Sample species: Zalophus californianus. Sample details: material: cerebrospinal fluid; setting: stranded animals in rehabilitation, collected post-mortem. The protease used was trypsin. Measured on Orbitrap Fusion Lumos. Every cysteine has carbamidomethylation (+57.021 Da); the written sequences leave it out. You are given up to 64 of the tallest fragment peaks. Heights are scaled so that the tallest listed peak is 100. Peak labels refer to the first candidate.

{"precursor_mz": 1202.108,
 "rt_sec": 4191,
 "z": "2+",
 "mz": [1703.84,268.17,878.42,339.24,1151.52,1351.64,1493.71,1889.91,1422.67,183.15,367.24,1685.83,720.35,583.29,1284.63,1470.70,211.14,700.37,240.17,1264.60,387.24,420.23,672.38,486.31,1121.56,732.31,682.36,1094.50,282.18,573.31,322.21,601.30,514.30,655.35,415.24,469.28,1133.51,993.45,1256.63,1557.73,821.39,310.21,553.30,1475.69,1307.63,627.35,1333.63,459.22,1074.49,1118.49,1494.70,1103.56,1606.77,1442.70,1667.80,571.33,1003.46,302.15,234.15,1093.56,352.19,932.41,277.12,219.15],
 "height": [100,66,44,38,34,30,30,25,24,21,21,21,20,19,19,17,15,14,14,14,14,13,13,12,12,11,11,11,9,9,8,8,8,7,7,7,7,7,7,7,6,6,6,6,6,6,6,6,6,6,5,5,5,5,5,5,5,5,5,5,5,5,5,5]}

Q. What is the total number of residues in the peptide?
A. 23 residues long.

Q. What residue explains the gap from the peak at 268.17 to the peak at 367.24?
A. Gap: 99.07 | Match: valine (V) | Residue mass: 99.07

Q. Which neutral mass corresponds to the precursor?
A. The expression (m/z − 1.00728) × 2 evaluates to 2402.201 Da.

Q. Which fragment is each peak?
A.
183.15  internal-PL-CO
211.14  internal-PL
234.15  y2
240.17  a3
268.17  b3
282.18  internal-PIA
310.21  internal-PLV
339.24  a4
367.24  b4
420.23  y3
486.31  a5
514.30  b5
571.33  b6
583.29  y4
672.38  a7
682.36  b7-H2O
700.37  b7
720.35  y5
821.39  y6
878.42  y7
993.45  y8
1094.50  y9
1133.51  y10-H2O
1151.52  y10
1264.60  y11
1333.63  y12-H2O
1351.64  y12
1422.67  y13
1475.69  y14-H2O
1493.71  y14
1685.83  y16-H2O
1703.84  y16
1889.91  y18

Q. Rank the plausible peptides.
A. GPLVFGEPIAASLGTDGTHYWSK [0.99]